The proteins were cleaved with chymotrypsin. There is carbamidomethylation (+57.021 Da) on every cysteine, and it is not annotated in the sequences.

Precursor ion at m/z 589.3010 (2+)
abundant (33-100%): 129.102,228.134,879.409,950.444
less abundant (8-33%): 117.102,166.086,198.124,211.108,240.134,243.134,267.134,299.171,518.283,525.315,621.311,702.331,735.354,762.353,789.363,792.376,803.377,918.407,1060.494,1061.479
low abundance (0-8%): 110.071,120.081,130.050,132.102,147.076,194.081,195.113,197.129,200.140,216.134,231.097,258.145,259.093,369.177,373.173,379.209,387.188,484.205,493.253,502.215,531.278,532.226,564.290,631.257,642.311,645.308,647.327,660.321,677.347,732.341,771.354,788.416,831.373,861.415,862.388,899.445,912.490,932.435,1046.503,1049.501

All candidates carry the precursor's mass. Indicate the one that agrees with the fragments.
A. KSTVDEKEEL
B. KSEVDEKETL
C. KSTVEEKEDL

A, peptide KSTVDEKEEL. Matched b and y ions stand at 11 for A, 4 for B and 6 for C.

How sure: confident, 99%
Peaks accounted for: y1 = 132.10, y4 = 518.28, y5 = 647.33, y6 = 762.35, y7 = 861.42, y9 = 1049.50, b2 = 216.13, b5 = 531.28, b6 = 660.32, b7 = 788.42, b9 = 1046.50, y2-H2O = 243.13, b2-H2O = 198.12, b3-H2O = 299.17, b6-H2O = 642.31, b8-H2O = 899.45